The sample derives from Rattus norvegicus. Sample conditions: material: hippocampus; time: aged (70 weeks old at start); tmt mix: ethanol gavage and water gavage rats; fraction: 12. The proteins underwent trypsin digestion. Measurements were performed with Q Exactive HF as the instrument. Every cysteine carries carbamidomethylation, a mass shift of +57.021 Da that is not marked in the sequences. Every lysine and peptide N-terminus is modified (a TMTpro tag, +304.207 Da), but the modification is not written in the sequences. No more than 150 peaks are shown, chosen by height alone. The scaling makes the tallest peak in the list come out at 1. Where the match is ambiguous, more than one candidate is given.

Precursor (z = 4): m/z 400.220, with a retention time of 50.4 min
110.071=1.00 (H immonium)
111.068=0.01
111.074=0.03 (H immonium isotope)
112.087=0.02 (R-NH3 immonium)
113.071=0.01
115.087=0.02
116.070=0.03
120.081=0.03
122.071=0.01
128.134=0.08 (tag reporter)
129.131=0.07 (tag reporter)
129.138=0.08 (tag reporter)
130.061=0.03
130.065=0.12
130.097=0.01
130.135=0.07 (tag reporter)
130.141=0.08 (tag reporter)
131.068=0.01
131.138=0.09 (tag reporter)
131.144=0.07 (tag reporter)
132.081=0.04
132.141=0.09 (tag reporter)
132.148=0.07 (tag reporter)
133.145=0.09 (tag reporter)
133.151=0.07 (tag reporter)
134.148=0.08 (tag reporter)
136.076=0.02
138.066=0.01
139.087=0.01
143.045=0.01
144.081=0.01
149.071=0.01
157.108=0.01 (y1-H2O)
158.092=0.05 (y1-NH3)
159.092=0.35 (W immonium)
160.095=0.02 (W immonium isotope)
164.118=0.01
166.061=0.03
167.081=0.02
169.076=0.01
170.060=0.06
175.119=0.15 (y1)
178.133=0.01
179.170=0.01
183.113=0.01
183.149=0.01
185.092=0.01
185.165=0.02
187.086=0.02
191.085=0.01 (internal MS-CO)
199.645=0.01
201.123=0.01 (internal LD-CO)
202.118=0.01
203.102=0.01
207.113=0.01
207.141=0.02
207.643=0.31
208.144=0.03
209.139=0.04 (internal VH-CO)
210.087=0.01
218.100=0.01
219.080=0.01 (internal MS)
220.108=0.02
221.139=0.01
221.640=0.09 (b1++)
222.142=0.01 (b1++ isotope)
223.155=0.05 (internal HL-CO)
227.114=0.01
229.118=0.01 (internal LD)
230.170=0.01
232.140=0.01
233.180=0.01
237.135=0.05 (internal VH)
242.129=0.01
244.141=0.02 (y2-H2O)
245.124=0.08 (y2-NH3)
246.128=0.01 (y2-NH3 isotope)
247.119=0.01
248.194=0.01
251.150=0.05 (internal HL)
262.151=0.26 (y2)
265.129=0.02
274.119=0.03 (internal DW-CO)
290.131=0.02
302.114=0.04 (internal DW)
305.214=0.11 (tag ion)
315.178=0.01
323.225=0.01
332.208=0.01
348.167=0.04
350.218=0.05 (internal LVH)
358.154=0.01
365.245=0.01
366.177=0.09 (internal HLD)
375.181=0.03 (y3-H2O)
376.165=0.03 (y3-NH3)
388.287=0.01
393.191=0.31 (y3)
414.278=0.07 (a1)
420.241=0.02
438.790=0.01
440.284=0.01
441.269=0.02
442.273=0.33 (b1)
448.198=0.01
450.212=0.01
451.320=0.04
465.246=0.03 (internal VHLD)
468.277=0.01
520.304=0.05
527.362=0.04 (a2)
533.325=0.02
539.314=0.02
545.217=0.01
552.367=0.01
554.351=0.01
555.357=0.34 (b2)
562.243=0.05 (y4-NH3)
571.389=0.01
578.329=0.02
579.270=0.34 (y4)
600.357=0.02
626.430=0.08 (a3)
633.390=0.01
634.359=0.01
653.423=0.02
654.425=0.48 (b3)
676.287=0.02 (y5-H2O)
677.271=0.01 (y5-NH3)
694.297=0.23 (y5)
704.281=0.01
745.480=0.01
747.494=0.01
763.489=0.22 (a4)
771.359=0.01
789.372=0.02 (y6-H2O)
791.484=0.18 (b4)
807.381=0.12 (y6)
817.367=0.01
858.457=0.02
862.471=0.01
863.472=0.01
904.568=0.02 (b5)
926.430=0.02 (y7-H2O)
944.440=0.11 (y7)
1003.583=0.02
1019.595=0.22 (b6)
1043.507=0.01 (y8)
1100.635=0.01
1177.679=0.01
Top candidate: HLVHLDWMSR, high
Theoretical neutral mass: 1596.8520 Da
Bond coverage: 9 of 9
Source protein: DmX-like protein 1 (Dmxl1, A0A8I5ZU67)
Position in protein: 1137-1146
Stretches of unproven order: none